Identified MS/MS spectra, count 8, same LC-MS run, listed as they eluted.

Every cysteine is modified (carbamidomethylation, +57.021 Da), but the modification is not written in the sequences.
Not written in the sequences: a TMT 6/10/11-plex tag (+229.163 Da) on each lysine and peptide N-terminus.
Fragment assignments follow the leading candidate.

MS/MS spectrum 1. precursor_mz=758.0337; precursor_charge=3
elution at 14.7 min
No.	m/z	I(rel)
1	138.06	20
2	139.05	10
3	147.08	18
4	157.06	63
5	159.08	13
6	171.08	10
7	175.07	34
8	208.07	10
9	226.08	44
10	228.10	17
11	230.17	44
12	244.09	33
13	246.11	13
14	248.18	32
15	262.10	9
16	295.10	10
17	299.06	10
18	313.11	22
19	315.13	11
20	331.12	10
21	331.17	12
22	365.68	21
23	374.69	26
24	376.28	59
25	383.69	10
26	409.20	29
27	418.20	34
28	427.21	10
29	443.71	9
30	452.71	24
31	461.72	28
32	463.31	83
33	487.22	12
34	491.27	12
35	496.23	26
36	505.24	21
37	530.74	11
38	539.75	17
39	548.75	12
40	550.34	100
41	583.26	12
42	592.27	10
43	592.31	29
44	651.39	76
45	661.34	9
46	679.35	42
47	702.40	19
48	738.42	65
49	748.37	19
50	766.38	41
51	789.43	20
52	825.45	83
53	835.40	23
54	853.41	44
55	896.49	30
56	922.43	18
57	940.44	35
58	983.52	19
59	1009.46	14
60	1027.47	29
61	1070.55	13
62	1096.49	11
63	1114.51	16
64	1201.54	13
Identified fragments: y1 +K 376.28, b4 661.34, b5 +S 748.37, b6 +S 835.40, b7 +S 922.43, b8 +S 1009.46, b9 +S 1096.49, cleaved tag 230.17
ID: QESSSSSSSSNTPAASDGK (90%)

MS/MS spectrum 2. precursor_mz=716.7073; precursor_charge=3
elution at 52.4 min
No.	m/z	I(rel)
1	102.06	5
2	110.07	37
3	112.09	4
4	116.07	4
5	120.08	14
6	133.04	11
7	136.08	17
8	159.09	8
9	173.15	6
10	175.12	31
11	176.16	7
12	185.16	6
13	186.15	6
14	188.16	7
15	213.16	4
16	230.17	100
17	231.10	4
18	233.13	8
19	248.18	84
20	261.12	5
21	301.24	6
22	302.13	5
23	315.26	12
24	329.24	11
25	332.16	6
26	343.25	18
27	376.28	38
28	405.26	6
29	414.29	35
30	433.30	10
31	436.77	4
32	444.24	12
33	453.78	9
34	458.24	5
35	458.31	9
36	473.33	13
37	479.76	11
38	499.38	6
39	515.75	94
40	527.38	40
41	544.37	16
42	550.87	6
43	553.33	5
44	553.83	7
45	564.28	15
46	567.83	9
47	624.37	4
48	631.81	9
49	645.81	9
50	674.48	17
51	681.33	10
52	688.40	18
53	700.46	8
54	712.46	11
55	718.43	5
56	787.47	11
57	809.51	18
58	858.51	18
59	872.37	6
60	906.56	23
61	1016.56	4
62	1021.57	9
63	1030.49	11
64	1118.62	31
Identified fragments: y1 +R 175.12, y4 +ALV 458.31, y6 +TE 688.40, y7 +V 787.47, y8 +A 858.51, y9 +Y 1021.57, y10 +P 1118.62, b6²⁺ 458.24, b7 +D 1030.49, b7²⁺ 515.75, b8²⁺ +P 564.28, b9²⁺ +Y 645.81, b10²⁺ +A 681.33, b3-NH3 553.33, b4-NH3 624.37, int. TEA 302.13, int. PYA 332.16, imm E 102.06, imm R-NH3 112.09, imm C(cam) 133.04, imm Y 136.08, cleaved tag 230.17
ID: RPSANCDPYAVTEALVR (99%)

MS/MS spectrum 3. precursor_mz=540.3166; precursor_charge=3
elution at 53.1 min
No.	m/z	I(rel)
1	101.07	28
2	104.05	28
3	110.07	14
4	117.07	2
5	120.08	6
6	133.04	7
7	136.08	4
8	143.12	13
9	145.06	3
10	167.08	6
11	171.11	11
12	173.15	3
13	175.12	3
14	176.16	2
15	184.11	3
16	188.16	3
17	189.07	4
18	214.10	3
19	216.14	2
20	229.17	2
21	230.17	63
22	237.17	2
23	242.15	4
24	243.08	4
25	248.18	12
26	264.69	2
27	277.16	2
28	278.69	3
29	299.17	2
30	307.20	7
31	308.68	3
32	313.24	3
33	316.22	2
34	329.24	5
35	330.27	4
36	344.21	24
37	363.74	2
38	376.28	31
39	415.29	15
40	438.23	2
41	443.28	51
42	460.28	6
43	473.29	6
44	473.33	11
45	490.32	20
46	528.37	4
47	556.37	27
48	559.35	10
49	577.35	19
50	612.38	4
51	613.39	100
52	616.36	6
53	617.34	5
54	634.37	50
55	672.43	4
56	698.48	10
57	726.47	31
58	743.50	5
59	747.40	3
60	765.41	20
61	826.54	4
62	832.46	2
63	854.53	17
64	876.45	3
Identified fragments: y1 +K 376.28, y2 +N 490.32, y3 +S 577.35, y4 +G 634.37, y5 +M 765.41, b1 +N 344.21, b2 +V 443.28, b3 +I 556.37, b4 +G 613.39, b5 +L 726.47, b6 +Q 854.53, y2-NH3 473.29, y4-H2O 616.36, y4-NH3 617.34, y4-H2O²⁺ 308.68, y5-H2O 747.40, y6-NH3 876.45, y6-H2O²⁺ 438.23, a1 316.22, a2 415.29, a3 528.37, a5 698.48, a6 826.54, int. GS-CO 117.07, int. IG-CO 143.12, int. GS 145.06, int. IG 171.11, int. MG 189.07, int. LQ 242.15, int. GLQ 299.17, imm Q 101.07, imm M 104.05, cleaved tag 230.17
ID: NVIGLQMGSNK (99%)

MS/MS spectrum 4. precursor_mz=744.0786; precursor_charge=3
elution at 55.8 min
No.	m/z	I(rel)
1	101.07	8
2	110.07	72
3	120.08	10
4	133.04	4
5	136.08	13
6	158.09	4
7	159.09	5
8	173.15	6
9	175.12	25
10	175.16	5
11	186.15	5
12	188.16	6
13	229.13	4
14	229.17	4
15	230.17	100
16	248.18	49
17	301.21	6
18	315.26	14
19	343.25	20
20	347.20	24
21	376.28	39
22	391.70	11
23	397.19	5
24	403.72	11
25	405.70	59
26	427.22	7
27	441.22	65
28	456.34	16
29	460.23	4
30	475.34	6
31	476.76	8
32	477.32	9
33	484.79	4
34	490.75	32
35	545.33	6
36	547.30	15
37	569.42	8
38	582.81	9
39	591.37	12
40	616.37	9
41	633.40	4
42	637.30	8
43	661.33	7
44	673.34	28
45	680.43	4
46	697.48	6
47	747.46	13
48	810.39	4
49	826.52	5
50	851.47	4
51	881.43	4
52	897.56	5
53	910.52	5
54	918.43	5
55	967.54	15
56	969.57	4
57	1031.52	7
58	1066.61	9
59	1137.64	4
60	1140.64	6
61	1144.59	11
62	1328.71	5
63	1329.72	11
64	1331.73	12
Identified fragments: y1 +K 376.28, y2 +T 477.32, y3 +N 591.37, y5 +GV 747.46, y6 +Y 910.52, y7 +G 967.54, y8 +V 1066.61, y9 +A 1137.64, b2 +DD 460.23, b4 +VN 673.34, b5 +H 810.39, b5²⁺ 405.70, b6 +A 881.43, b6²⁺ 441.22, b7²⁺ +V 490.75, b8²⁺ +L 547.30, b9²⁺ +A 582.81, b5-NH3²⁺ 397.19, imm H 110.07, imm Y 136.08, cleaved tag 230.17
ID: DDVNHAVLAVGYGVNTK (99%)
Further peaks fit a co-eluting peptide: LLLQEAQDTAR, 2+, precursor 743.92. Ions: y1 175.12, y3 347.20, b2 456.34, b3 569.42, y6 661.33, b4 697.48, b5 826.52, b6 897.56, y8 918.43, y9 1031.52, b8 1140.64, y10 1144.59

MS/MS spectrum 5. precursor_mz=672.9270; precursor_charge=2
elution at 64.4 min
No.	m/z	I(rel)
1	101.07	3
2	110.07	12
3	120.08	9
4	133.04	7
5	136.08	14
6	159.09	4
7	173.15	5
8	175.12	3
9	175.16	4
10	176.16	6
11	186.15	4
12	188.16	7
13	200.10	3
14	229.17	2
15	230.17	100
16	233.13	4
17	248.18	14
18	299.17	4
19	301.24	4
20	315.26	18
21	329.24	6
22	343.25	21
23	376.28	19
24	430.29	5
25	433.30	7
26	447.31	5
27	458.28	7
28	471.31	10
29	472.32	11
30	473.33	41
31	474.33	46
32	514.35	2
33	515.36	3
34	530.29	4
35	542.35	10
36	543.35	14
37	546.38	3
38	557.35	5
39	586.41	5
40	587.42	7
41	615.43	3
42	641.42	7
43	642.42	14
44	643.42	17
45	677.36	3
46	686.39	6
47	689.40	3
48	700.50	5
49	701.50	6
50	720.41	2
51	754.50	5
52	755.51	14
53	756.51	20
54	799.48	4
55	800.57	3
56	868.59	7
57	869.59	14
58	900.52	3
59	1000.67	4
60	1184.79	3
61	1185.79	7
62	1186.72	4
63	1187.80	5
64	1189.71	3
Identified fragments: y1 +K 376.28, y2 +G 433.30, y3 +L 546.38, b1 +V 329.24, b2 +E 458.28, b3 +V 557.35, b4 +E 686.39, b5 +L 799.48, a1 301.24, a2 430.29, cleaved tag 230.17
ID: VEVELLGK (90%)

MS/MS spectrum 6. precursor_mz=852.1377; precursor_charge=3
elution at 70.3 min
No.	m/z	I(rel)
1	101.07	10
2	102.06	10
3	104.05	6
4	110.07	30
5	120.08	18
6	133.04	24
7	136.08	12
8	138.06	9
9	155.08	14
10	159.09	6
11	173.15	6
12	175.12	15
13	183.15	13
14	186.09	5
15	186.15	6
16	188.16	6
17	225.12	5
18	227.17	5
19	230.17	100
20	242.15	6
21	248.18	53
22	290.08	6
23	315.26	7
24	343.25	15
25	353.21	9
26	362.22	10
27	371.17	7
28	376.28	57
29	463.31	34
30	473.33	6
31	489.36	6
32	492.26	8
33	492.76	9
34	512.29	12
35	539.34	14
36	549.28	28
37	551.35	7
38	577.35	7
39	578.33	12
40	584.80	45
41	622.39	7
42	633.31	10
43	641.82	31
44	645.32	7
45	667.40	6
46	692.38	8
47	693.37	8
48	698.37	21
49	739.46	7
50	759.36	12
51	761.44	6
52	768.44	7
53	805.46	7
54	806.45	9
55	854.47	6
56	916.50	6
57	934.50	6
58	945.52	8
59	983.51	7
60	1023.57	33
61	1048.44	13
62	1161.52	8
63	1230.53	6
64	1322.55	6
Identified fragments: y1 +K 376.28, y2 +S 463.31, y3 +N 577.35, y4 +D 692.38, y5 +I 805.46, y14²⁺ 916.50, b1 +I 343.25, b3 +HA 551.35, b4 +A 622.39, b5²⁺ +T 362.22, b6 +M 854.47, b7 +E 983.51, b7²⁺ 492.26, b8²⁺ +N 549.28, b9²⁺ +A 584.80, b10²⁺ +N 641.82, b11²⁺ +I 698.37, b5-H2O²⁺ 353.21, b10-NH3²⁺ 633.31, a1 315.26, int. NA 186.09, int. IL 227.17, int. LQ 242.15, imm Q 101.07, imm E 102.06, imm M 104.05, imm H 110.07, cleaved tag 230.17, b7²⁺ 13C 492.76
ID: IHAATMENANILLQIDNSK (99%)

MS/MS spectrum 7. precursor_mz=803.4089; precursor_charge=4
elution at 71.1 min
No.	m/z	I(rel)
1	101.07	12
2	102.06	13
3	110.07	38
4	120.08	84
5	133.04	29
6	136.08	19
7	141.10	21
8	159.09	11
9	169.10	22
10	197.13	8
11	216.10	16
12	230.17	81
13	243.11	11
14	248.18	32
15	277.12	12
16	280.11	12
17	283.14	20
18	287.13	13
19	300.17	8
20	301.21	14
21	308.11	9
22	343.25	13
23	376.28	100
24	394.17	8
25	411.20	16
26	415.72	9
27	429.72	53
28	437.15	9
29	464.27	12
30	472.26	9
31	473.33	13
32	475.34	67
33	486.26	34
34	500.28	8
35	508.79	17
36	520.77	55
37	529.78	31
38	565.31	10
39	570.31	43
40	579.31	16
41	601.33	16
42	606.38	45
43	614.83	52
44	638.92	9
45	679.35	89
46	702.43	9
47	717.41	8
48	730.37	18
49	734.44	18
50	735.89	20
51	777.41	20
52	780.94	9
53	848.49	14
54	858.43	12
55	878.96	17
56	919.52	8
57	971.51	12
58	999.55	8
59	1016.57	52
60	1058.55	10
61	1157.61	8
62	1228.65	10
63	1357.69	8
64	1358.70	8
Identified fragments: y1 +K 376.28, y2 +V 475.34, y3 +M 606.38, y4 +Q 734.44, y5 +N 848.49, y6 +A 919.52, b1 +A 301.21, b2 +Y 464.27, b3 +H 601.33, b4 +E 730.37, b5 +Q 858.43, b5²⁺ 429.72, b6 +L 971.51, b6²⁺ 486.26, b7 +S 1058.55, b7²⁺ 529.78, b8 +V 1157.61, b8²⁺ 579.31, b9 +A 1228.65, b9²⁺ 614.83, y4-NH3 717.41, b7-H2O²⁺ 520.77, b8-H2O²⁺ 570.31, int. TN 216.10, int. NQ 243.11, int. FE 277.12, int. CF-CO 280.11, int. TNA 287.13, int. CF 308.11, int. CFE 437.15, imm Q 101.07, imm E 102.06, imm H 110.07, imm F 120.08, imm C(cam) 133.04, imm Y 136.08, cleaved tag 230.17
ID: AYHEQLSVADITNACFEP(ox)ANQMVK (99%)

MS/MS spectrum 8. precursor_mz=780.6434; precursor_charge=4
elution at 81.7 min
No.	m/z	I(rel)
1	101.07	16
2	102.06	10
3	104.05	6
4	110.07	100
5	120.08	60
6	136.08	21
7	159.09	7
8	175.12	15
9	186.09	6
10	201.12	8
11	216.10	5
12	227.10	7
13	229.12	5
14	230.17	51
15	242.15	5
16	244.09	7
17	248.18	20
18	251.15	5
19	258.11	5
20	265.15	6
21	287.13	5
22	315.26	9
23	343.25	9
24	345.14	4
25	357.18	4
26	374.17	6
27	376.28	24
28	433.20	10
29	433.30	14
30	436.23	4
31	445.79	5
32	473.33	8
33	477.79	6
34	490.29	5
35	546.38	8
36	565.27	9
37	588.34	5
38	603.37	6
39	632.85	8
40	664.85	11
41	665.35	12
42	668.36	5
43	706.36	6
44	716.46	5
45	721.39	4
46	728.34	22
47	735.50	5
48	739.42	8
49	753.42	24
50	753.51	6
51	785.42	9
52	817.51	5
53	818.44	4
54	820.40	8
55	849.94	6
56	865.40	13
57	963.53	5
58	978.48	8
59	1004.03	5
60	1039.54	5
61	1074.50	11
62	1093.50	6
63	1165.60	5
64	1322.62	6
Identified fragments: y1 +R 175.12, y3 +NF 436.23, y4 +E 565.27, y5 +Y 728.34, y6 +H 865.40, y6²⁺ 433.20, y7 +L 978.48, y8 +D 1093.50, y10 +TQ 1322.62, b1 +I 343.25, b2 +M(ox) 490.29, b3 +L 603.37, b4 +I 716.46, b5 +T 817.51, b6²⁺ +H 477.79, b9²⁺ +MQD 664.85, b10²⁺ +L 721.39, b11²⁺ +Q 785.42, b12²⁺ +E 849.94, y17-H2O²⁺ 1074.50, b5-CH4SO 753.51, a1 315.26, int. VT 201.12, int. QD-CO 216.10, int. DL 229.12, int. LQ 242.15, int. QD 244.09, int. LH 251.15, int. QE 258.11, int. TQD 345.14, int. QDL 357.18, imm Q 101.07, imm E 102.06, imm M 104.05, imm H 110.07, imm F 120.08, imm Y 136.08, cleaved tag 230.17, b9²⁺ 13C 665.35
ID: IM(ox)LITHMQDLQEVTQDLHYENFR (99%)

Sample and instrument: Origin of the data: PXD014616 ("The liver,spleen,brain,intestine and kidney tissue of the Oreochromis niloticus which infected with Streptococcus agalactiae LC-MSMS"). Derived from Oreochromis niloticus niloticus. Conditions of this sample: fraction: 10. The protease used was trypsin. Acquired on Q Exactive with HCD.